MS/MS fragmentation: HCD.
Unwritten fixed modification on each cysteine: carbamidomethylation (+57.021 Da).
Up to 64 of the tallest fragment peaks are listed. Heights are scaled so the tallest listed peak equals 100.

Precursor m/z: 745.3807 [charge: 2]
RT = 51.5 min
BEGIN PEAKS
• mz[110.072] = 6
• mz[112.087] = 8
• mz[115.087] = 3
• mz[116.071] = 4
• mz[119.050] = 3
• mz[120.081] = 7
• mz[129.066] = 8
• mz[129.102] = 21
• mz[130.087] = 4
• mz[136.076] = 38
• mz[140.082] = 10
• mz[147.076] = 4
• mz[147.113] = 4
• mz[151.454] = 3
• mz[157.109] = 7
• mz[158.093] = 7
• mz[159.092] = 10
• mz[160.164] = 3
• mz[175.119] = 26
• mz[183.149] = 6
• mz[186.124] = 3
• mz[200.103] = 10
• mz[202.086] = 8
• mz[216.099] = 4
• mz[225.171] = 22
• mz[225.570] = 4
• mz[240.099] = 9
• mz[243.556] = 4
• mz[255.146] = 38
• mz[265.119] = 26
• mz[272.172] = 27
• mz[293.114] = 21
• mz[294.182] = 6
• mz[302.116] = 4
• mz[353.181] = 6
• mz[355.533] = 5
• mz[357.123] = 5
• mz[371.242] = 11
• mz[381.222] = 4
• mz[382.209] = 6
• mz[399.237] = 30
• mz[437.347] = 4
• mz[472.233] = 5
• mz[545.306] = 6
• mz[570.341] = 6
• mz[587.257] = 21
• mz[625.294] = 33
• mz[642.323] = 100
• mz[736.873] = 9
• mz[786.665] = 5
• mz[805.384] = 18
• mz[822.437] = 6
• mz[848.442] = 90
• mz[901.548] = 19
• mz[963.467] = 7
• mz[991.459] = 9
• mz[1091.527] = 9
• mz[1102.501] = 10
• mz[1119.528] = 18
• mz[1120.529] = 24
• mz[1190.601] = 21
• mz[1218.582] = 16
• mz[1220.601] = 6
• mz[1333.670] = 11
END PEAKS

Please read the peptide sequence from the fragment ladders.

The precursor has m/z 745.3807 and charge 2+, which gives a neutral mass of 1488.747 Da.

We read the y series from the C-terminus, starting from water plus a proton (19.018):
y1 175.119: +156.101 = R
y2 272.172: +97.053 = P
y3 371.242: +99.070 = V
y 848.442: +477.200 = residues not identified by this step
y 963.467: +115.025 = D
y 1091.527: +128.060 = Q
y 1333.670: +242.143 = possibly E + L/I, or K + N (order not shown)
Delta (MH+ - last y): 156.08 = R

b fragments, read from the N-terminus, starting with one proton (1.007):
b 399.237: +398.230 = residues not identified by this step
b 642.323: +243.086 = possibly D + Q, or E + N, or G + W (order not shown)
b 805.384: +163.061 = Y
b 991.459: +186.075 = W
b 1119.528: +128.069 = Q
b 1218.582: +99.054 = V
From the final b ion to the whole peptide (MH+ minus water): 253.16 = possibly P + R (order not shown)

These singly charged ions give only part of the sequence: R(242.143 Da)QDYWQVPR.

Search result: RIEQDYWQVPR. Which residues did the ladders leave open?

The gap of 242.143 is IE, calculated 242.127.
Its calculated mass is 1488.747 Da, and the precursor gives 1488.747.

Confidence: 0.99
Assignments: 112.087 imm. R-NH3; 136.076 imm. Y; 157.109 y1-H2O; 158.093 y1-NH3; 159.092 imm. W; 175.119 y1; 255.146 y2-NH3; 272.172 y2; 371.242 y3; 381.222 b3-H2O; 382.209 b3-NH3; 399.237 b3; 625.294 b5-NH3; 642.323 b5; 736.873 p-NH3(2+); 805.384 b6; 848.442 y6; 963.467 y7; 991.459 b7; 1091.527 y8; 1102.501 b8-NH3; 1119.528 b8; 1120.529 b8 iso1; 1190.601 a9; 1218.582 b9; 1333.670 y10